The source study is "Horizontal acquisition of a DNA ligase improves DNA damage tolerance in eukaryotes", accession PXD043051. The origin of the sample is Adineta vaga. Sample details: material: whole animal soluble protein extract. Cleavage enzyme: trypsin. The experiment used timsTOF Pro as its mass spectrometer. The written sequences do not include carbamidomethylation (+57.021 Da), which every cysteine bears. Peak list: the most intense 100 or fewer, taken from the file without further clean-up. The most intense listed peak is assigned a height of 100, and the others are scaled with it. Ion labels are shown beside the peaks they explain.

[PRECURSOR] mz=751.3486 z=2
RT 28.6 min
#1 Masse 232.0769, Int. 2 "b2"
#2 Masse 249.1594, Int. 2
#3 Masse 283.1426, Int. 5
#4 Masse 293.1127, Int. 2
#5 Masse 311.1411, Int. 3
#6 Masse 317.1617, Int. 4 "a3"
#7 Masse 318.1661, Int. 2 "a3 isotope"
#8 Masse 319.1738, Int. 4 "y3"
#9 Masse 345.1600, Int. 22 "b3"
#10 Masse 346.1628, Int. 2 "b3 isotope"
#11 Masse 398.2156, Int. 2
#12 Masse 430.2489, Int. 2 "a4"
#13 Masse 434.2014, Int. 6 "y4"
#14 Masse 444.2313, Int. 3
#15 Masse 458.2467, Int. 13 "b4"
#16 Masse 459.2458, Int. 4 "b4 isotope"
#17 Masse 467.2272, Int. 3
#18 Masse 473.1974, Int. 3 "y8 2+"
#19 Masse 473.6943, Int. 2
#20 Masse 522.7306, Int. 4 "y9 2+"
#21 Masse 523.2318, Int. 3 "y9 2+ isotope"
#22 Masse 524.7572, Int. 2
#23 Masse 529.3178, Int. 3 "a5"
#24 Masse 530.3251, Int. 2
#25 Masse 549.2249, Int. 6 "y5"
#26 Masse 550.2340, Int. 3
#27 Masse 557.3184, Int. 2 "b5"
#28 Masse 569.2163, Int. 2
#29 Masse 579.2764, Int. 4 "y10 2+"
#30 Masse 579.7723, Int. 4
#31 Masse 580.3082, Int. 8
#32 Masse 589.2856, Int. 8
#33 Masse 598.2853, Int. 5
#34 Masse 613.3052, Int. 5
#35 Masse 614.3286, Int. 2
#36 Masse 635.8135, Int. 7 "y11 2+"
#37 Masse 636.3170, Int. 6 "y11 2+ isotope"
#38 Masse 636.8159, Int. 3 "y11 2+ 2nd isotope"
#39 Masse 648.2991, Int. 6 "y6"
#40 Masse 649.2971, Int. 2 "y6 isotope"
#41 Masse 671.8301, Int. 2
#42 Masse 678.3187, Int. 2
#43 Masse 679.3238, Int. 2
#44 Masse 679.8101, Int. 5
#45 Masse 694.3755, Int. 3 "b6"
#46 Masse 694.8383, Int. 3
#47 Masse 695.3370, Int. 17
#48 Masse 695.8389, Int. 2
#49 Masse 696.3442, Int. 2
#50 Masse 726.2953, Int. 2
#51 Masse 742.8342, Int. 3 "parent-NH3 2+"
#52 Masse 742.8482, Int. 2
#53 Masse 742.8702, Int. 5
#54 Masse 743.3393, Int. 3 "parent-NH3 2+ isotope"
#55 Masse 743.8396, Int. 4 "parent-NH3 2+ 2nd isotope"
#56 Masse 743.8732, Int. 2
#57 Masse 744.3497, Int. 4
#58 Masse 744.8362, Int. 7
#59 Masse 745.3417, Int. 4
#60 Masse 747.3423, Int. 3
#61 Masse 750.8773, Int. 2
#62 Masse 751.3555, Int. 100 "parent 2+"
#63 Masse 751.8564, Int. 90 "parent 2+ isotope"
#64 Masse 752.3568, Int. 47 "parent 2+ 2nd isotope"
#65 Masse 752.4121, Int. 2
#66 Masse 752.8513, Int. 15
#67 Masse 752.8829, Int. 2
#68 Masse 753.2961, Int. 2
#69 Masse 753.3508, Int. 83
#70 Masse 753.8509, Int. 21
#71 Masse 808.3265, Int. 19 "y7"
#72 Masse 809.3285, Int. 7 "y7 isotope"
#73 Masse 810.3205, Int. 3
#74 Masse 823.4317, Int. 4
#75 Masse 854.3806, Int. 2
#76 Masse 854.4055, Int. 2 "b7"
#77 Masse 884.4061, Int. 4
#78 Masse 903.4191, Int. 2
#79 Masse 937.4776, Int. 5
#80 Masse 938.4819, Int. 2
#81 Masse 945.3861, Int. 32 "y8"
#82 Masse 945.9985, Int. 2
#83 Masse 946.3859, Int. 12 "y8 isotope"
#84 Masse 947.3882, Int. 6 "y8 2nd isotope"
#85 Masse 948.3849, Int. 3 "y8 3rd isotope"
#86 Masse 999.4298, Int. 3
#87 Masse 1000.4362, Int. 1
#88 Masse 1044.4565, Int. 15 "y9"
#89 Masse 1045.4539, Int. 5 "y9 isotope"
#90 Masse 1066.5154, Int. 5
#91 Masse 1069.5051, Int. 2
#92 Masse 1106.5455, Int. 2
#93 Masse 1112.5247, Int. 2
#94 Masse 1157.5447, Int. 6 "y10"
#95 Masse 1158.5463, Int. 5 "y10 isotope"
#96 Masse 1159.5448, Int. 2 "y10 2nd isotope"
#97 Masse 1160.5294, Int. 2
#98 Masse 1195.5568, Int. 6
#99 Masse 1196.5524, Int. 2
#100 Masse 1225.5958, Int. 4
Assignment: CAILVHCVDDSGR (99%)
Modified residues: only the fixed ones; Elemental formula: C60H100N20O21S2; Mass error: +0.9 ppm; Matched intensity: 61%; Bond coverage: 9 of 12; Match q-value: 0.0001